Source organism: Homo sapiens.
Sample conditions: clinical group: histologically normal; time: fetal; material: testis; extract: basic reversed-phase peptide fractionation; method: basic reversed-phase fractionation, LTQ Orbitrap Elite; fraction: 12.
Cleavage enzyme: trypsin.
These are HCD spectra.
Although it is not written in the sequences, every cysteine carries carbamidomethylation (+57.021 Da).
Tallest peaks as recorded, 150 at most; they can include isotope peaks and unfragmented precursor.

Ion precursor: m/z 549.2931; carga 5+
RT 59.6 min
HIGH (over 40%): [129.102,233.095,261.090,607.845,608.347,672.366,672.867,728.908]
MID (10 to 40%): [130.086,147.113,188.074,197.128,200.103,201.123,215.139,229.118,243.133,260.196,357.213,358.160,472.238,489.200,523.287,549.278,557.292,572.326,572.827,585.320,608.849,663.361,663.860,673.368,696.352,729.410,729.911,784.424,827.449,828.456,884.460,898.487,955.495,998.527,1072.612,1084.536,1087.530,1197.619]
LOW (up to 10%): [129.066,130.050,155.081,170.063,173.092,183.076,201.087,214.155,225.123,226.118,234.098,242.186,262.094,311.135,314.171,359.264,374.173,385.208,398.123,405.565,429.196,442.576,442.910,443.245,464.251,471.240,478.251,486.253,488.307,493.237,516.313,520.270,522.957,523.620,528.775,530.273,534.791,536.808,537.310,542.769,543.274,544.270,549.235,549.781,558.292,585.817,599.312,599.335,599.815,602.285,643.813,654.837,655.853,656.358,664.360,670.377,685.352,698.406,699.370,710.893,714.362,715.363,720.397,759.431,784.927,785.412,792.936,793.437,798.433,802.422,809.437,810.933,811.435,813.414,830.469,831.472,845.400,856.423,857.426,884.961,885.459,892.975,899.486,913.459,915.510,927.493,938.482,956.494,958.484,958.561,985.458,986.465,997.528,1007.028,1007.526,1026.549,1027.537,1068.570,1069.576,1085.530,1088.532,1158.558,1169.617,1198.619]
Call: MEIDLKDLEAQIEAANKARDEVIK
Estimated probability: 0.99
Other candidates: none found
Mods: none; Elemental formula: C117H200N32O41S; Monoisotopic mass: 2741.4269 Da; From protein: Myosin-10 (MYH10, P35580); Position in protein: 1622-1645; Observed mass: 2741.429 Da
Ions assigned:
  672.366 y_12²⁺
  261.090 b_2
  607.845 y_11²⁺
  233.095 a_2
  672.867 y_12²⁺+i
  129.102 y_1-H2O
  608.347 y_11²⁺+i
  728.908 y_13²⁺
  147.113 y_1
  729.410 y_13²⁺+i
  215.139 int(EI-CO)
  260.196 y_2
  663.361 y_12-H2O²⁺
  663.860 y_12-H2O²⁺+i
  572.326 y_10²⁺
  784.424 y_14-NH3²⁺
  130.086 y_1-NH3
  201.123 int(ID-CO)
  489.200 b_4
  585.320 y_5-H2O
  243.133 int(EI)
  200.103 int(AQ)
  229.118 int(ID)
  673.368 y_12²⁺+2i
  1087.530 b_9
  884.460 y_16-NH3²⁺
  572.827 y_10²⁺+i
  472.238 int(DLKD)
  357.213 int(DLK)
  358.160 int(EID)
  729.911 y_13²⁺+2i
  608.849 y_11²⁺+2i
  998.527 y_18-NH3²⁺
  1072.612 y_9
  792.936 y_14²⁺
  536.808 y_9²⁺
  225.123 int(EI-H2O)
  486.253 int(KDLE)
  599.335 y_11-NH3²⁺
  262.094 b_2+i
  830.469 y_7
  793.437 y_14²⁺+i
  405.565 y_11³⁺
  242.186 y_2-H2O
  602.285 b_5
  359.264 y_3
  784.927 y_14-NH3²⁺+i
  544.270 b_9²⁺
  488.307 y_4
  845.400 b_7
  537.310 y_9²⁺+i
  664.360 y_12-H2O²⁺+2i
  173.092 int(EA-CO)
  958.561 y_8
  1007.028 y_18²⁺
  1158.558 b_10
  234.098 a_2+i
  884.961 y_16-NH3²⁺+i
  183.076 int(EA-H2O)
  892.975 y_16²⁺
  374.173 b_3
  385.208 int(IEAA)
  720.397 y_13-NH3²⁺
  1007.526 y_18²⁺+i
  1088.532 b_9+i
  958.484 b_8
  471.240 int(EIDL)
  201.087 int(EA)
  643.813 b_11²⁺
  429.196 int(DLEA)
  885.459 y_16-NH3²⁺+2i
  831.472 y_7+i
  314.171 int(LEA)
  759.431 y_6